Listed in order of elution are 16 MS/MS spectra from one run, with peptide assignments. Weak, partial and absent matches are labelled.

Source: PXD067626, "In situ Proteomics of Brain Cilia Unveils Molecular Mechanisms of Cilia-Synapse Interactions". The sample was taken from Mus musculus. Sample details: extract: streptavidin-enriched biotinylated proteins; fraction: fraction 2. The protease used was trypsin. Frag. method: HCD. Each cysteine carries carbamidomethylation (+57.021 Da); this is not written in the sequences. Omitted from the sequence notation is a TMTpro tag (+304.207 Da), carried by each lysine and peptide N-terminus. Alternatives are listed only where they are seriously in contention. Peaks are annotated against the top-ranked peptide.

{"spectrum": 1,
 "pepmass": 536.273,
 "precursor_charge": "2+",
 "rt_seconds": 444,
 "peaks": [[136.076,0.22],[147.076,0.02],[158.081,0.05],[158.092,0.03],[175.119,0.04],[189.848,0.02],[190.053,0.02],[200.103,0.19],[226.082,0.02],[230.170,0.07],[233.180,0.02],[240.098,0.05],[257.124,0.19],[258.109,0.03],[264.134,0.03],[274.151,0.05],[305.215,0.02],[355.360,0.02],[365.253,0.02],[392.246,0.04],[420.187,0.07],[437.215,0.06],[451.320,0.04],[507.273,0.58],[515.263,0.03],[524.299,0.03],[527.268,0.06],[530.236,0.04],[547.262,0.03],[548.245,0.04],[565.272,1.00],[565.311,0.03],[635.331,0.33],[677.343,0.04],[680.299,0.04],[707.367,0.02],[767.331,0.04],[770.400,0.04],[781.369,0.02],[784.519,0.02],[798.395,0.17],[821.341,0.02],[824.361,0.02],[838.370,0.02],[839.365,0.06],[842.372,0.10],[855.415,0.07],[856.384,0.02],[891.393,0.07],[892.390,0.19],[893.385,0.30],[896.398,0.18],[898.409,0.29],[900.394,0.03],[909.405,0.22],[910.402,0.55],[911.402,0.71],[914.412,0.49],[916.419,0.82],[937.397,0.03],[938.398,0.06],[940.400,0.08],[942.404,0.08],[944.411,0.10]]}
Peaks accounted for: nothing assigned
Rank 1: unidentified

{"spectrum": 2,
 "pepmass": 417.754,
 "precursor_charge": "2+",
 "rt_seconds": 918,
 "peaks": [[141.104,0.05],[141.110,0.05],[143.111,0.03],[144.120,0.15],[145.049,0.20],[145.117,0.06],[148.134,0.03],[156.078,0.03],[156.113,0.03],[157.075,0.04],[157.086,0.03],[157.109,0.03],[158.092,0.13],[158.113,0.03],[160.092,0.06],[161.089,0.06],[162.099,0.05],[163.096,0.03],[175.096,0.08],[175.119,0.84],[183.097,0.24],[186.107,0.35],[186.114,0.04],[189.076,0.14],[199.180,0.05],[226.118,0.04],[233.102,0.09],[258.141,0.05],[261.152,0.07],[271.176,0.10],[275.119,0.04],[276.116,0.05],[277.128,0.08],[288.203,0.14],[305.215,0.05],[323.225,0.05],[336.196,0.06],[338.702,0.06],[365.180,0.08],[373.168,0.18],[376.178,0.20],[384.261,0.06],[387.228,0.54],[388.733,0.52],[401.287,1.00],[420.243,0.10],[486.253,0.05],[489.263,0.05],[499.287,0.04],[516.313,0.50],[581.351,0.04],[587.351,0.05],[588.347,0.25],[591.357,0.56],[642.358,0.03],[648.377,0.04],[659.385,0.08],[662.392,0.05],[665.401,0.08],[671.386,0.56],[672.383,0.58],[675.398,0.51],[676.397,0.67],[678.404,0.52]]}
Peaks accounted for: nothing assigned
Rank 1: none found

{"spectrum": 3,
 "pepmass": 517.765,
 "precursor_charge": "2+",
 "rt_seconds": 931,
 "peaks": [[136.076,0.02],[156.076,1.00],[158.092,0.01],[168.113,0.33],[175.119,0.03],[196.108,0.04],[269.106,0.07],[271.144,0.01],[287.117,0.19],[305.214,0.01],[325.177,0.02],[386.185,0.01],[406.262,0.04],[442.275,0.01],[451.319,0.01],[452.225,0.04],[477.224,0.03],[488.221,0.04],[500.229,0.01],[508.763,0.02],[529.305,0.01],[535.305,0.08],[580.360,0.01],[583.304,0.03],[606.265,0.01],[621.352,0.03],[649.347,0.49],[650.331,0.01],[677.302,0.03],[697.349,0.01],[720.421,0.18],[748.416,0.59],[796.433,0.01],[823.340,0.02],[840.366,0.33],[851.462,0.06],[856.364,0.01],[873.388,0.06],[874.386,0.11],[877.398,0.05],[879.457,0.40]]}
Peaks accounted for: nothing assigned
Rank 1: none found

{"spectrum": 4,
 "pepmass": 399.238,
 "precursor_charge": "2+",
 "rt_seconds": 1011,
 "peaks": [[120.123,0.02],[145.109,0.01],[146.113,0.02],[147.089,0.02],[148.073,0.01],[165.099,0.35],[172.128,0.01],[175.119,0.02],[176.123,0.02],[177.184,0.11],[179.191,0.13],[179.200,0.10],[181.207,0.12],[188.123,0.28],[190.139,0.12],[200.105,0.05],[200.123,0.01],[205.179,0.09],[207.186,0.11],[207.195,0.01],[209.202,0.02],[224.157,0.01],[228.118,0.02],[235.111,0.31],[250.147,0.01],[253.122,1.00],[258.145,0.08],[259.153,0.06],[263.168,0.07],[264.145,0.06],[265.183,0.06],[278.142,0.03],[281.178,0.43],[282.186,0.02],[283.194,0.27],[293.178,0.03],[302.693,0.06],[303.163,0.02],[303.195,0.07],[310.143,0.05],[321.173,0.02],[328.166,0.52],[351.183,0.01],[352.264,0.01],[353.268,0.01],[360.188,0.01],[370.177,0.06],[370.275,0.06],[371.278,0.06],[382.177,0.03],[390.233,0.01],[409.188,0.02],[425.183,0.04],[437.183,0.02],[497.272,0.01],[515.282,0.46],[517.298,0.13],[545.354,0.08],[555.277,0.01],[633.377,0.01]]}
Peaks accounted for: nothing assigned
Rank 1: not identified

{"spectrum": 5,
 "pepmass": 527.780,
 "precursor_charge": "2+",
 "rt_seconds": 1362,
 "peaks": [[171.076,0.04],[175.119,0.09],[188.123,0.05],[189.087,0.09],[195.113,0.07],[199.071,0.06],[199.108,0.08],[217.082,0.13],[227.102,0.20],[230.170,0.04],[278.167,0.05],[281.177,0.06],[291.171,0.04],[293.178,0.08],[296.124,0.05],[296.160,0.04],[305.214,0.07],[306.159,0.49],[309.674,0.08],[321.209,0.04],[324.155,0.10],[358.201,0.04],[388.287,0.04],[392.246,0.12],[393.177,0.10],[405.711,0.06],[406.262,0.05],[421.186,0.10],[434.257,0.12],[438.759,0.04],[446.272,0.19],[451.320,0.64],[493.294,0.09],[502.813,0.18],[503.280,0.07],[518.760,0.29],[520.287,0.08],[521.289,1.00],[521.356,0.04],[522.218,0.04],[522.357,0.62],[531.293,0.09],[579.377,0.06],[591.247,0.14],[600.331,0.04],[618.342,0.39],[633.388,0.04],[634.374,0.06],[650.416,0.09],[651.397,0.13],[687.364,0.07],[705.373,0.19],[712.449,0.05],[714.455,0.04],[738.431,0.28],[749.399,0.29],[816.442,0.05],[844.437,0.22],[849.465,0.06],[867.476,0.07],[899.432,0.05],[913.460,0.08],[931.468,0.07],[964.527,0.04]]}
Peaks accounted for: nothing assigned
Rank 1: none found

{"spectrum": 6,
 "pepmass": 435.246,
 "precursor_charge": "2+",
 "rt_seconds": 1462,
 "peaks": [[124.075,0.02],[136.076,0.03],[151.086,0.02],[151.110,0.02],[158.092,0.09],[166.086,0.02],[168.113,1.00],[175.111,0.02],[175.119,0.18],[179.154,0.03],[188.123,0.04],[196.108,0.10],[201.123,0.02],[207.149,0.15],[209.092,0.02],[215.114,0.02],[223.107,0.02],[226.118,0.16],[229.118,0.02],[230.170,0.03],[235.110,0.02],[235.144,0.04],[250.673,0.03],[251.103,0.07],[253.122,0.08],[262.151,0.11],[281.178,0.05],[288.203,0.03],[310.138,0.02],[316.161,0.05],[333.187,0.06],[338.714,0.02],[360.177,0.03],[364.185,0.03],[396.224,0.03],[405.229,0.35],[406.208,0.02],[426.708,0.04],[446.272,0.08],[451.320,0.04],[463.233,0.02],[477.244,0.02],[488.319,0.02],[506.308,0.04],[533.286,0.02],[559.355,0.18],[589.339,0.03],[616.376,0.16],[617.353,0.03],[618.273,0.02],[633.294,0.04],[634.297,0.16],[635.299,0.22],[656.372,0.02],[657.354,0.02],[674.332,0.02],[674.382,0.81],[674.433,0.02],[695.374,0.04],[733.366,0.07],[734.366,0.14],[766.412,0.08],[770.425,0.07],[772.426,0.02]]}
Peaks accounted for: nothing assigned
Rank 1: not identified

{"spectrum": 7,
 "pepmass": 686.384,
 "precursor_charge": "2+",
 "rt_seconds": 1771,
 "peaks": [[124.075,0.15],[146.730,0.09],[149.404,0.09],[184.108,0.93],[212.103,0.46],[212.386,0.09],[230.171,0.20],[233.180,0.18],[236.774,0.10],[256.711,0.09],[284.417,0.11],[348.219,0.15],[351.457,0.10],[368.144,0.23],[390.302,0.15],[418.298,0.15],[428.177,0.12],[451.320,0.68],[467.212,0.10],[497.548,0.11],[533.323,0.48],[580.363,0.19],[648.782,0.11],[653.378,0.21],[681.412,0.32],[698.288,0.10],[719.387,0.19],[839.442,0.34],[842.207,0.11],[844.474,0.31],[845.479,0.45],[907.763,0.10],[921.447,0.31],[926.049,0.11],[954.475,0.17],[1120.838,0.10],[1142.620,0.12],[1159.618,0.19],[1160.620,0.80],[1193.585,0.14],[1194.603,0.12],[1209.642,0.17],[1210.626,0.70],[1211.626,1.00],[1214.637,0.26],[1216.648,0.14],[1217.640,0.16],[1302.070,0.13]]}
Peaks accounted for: nothing assigned
Rank 1: none found

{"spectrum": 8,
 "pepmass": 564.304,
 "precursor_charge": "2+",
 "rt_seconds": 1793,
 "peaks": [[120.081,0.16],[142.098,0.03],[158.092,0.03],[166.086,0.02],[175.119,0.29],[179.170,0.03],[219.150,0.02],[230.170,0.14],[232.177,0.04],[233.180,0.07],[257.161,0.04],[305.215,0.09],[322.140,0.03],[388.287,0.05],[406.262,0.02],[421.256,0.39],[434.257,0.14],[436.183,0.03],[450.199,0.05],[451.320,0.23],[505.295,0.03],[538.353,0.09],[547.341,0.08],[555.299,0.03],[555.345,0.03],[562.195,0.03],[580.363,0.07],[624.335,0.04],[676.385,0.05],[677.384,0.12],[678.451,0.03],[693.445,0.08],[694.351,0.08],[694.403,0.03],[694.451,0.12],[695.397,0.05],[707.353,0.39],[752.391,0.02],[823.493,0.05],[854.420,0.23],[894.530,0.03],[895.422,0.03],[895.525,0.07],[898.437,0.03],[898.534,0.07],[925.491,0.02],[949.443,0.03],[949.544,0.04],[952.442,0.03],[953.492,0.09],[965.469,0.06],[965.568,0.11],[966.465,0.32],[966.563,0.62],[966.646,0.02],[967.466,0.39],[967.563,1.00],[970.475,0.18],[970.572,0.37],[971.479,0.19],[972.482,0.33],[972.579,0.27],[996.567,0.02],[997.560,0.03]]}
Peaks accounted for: [(175.119, "y1 +R"), (421.256, "y3 +FV"), (694.351, "y6 +ASD"), (434.257, "b1 +E"), (505.295, "b2 +A"), (707.353, "b4 +SD"), (854.420, "b5 +F"), (953.492, "b6 +V"), (158.092, "y1-NH3"), (257.161, "y2-NH3"), (406.262, "a1"), (925.491, "a6"), (555.299, "precursor-H2O^2"), (120.081, "immonium F"), (305.215, "intact tag")]
Rank 1: EASDFVR
Confidence in the match: 0.35
Could also be: none

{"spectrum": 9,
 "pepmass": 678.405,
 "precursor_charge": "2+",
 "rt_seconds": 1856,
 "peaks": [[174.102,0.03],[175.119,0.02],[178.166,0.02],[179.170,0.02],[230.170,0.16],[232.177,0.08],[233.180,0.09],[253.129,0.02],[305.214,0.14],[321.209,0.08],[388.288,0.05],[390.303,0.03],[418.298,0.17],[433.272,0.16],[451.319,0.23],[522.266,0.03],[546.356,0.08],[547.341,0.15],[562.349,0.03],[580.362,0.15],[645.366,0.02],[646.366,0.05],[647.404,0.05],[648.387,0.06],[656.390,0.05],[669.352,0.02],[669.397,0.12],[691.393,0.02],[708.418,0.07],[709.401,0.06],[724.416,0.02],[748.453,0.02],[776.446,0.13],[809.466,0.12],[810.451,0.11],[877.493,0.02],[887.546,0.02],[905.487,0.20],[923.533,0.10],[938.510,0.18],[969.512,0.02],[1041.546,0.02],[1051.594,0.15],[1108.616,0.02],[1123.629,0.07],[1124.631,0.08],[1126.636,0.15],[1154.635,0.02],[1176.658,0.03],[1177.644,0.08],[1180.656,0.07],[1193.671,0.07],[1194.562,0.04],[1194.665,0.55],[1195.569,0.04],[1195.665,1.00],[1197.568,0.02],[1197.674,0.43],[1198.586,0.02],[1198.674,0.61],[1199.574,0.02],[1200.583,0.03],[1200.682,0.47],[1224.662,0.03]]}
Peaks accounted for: nothing assigned
Rank 1: no confident match

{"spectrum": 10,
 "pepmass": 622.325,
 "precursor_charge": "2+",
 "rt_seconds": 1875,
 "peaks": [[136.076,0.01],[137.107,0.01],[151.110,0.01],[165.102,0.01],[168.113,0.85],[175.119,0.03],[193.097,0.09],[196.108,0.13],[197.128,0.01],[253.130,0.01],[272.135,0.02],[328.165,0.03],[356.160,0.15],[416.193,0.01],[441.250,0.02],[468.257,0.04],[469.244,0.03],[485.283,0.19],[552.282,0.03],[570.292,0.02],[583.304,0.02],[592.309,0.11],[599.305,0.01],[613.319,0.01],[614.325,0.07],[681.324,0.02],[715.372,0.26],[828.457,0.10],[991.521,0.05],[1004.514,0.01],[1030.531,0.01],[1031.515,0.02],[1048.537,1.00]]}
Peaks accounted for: nothing assigned
Rank 1: none found

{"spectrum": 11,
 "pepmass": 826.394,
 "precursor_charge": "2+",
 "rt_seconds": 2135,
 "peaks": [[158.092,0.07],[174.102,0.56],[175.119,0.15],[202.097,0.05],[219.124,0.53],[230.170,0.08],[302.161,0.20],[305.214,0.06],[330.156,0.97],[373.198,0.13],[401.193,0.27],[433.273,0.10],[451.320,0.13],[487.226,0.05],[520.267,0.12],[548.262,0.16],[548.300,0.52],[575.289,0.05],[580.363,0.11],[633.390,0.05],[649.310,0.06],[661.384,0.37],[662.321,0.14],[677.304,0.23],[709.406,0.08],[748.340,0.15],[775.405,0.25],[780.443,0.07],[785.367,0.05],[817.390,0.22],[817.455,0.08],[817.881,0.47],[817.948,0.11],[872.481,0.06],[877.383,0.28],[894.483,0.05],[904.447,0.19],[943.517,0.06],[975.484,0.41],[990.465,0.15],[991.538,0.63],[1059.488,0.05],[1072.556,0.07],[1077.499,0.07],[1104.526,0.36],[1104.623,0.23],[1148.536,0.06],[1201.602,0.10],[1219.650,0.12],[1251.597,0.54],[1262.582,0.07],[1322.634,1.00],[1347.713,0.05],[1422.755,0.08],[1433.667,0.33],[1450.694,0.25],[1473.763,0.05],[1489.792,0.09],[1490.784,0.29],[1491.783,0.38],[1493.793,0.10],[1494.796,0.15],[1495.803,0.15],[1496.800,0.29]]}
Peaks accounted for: nothing assigned
Rank 1: unassigned

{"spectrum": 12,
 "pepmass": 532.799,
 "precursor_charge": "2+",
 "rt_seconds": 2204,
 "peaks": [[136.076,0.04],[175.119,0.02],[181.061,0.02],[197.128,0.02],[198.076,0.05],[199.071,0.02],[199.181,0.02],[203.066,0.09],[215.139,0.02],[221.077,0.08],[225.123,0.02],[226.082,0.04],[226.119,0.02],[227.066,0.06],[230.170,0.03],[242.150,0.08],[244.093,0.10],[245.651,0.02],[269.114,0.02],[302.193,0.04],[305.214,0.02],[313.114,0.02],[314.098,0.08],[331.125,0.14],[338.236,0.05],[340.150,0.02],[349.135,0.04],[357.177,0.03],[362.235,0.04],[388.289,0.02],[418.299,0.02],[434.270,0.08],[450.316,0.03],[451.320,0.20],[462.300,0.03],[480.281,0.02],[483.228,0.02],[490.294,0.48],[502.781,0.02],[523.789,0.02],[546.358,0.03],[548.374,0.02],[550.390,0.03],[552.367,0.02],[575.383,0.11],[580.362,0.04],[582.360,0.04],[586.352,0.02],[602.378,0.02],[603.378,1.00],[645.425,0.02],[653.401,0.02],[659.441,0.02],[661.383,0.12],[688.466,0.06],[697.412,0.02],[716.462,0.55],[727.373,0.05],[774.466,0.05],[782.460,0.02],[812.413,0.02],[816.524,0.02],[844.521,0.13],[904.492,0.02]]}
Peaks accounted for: [(221.077, "y2 +DS"), (349.135, "y3 +Q"), (362.235, "b1 +G"), (490.294, "b2 +Q"), (603.378, "b3 +L"), (716.462, "b4 +L"), (844.521, "b5 +Q"), (203.066, "y2-H2O"), (331.125, "y3-H2O"), (586.352, "b3-NH3"), (462.300, "a2"), (575.383, "a3"), (688.466, "a4"), (816.524, "a5"), (523.789, "precursor-H2O^2"), (242.150, "int QL"), (244.093, "int QD"), (357.177, "int LQD"), (305.214, "intact tag")]
Rank 1: GQLLQDS
Confidence in the match: 0.65
Could also be: none

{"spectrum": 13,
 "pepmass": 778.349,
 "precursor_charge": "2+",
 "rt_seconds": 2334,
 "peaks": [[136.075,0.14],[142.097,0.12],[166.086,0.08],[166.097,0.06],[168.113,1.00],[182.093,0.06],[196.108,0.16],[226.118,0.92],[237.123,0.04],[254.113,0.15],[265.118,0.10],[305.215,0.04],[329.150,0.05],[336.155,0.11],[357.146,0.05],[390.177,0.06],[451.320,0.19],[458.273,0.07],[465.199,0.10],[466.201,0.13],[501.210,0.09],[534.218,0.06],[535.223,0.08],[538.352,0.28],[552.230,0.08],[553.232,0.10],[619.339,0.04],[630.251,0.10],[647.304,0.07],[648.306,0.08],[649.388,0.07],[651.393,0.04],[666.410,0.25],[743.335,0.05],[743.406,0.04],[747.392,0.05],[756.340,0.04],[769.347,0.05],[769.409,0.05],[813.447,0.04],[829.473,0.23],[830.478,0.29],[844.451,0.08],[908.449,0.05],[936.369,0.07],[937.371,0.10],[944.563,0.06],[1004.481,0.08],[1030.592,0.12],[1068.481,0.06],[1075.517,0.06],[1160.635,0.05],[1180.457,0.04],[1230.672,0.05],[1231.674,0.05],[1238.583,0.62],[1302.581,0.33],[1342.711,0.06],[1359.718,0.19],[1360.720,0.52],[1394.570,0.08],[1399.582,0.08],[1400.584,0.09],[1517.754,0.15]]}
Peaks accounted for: nothing assigned
Rank 1: not identified

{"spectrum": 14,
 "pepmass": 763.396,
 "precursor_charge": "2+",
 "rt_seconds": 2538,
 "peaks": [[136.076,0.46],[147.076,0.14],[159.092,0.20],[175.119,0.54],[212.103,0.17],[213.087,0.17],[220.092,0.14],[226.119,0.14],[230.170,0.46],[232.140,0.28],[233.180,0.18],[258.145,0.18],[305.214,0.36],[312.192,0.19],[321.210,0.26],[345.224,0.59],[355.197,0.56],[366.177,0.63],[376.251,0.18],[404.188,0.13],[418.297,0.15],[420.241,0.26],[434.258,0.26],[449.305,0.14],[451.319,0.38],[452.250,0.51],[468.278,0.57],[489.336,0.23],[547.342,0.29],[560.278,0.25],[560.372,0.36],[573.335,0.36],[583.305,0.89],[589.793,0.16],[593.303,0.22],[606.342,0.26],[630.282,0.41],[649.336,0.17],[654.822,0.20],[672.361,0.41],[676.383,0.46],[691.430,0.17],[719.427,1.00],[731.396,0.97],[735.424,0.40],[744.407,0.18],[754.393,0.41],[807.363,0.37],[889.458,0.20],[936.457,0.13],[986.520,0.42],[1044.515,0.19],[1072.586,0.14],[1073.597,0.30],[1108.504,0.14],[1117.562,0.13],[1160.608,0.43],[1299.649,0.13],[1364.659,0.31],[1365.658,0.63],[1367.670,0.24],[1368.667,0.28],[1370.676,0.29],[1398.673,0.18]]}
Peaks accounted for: nothing assigned
Rank 1: no peptide assigned

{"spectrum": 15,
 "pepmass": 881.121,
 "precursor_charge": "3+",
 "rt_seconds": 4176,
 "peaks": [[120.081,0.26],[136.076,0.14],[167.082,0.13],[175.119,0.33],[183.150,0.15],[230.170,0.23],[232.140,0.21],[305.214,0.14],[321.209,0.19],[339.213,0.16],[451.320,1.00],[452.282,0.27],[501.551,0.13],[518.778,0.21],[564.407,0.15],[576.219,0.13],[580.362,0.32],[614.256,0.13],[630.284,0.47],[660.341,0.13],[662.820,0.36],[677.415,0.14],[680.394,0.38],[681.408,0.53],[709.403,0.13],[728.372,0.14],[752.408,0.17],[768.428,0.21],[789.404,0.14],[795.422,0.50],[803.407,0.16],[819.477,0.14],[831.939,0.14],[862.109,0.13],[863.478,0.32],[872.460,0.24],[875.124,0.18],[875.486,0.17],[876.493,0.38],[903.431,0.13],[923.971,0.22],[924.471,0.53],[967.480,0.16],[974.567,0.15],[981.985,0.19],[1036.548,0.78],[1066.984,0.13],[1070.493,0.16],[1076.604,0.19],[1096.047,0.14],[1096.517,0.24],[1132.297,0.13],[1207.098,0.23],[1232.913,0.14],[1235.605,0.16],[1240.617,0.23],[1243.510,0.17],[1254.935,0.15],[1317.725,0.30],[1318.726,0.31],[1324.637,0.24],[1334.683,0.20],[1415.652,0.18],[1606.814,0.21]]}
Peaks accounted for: [(451.320, "y1 +K"), (580.362, "y2 +E"), (709.403, "y3 +E"), (1036.548, "y6 +PTE"), (518.778, "y6^2"), (1317.725, "y9 +APL"), (923.971, "y13^2"), (452.282, "b1 +F"), (680.394, "b3 +LD"), (795.422, "b4 +D"), (924.471, "b5 +E"), (1324.637, "b8 +RED"), (662.820, "b8^2"), (803.407, "b11^2 +APL"), (875.124, "precursor-H2O^3"), (120.081, "immonium F"), (305.214, "intact tag"), (1318.726, "y9+i")]
Rank 1: FLDDEREDAPLPTEEEK
Confidence in the match: 0.95
Could also be: none
Modifications: only the fixed ones; Bond coverage: 9 of 16; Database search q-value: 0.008; Organism: Mus musculus

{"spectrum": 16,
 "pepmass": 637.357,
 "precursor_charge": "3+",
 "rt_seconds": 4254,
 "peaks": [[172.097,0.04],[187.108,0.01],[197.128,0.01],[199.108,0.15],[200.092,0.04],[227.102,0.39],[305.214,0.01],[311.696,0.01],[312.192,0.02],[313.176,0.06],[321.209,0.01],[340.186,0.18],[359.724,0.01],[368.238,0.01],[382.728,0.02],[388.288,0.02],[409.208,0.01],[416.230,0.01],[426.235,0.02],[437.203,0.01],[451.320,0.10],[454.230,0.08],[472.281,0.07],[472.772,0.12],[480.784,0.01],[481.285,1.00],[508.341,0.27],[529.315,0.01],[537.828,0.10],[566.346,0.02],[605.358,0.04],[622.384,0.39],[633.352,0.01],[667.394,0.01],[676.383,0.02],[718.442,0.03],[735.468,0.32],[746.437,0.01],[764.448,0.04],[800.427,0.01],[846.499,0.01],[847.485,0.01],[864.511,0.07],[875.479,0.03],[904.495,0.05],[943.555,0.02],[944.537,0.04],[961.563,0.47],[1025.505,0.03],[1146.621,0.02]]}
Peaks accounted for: [(451.320, "y1 +K"), (566.346, "y2 +D"), (667.394, "y3 +T"), (764.448, "y4 +P"), (382.728, "y4^2"), (676.383, "b3 +EIE"), (904.495, "b5 +ID"), (1146.621, "b7 +IE"), (746.437, "y4-H2O"), (875.479, "y5-H2O"), (305.214, "intact tag")]
Rank 1: EIEIDIEPTDK
Confidence in the match: 0.80
Could also be: none